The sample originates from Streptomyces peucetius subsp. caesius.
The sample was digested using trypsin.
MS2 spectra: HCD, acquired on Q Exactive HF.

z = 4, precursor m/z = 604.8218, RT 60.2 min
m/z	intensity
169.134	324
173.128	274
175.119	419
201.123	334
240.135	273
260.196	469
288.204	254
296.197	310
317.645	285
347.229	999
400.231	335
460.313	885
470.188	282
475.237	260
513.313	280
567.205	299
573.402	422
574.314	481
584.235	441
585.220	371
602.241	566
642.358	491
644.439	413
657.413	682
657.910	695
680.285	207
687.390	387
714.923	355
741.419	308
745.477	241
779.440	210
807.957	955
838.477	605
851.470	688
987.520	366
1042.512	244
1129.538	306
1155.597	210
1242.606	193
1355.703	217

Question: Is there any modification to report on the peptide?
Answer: No reportable modification.

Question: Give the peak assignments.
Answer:
260.196  y2
347.229  y3
460.313  y4
573.402  y5
644.439  y6
745.477  y7
657.413  y12^2+
714.923  y13^2+
779.440  y14^2+
807.957  y15^2+
851.470  y16^2+
602.241  b5
240.135  b2-H2O
470.188  b4-H2O
584.235  b5-H2O
585.220  b5-NH3
173.128  internal-LS-CO
201.123  internal-LS
657.910  y12^2+ isotope

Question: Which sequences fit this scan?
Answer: EKDDNLSGEDIREGLTAIISIK (99%)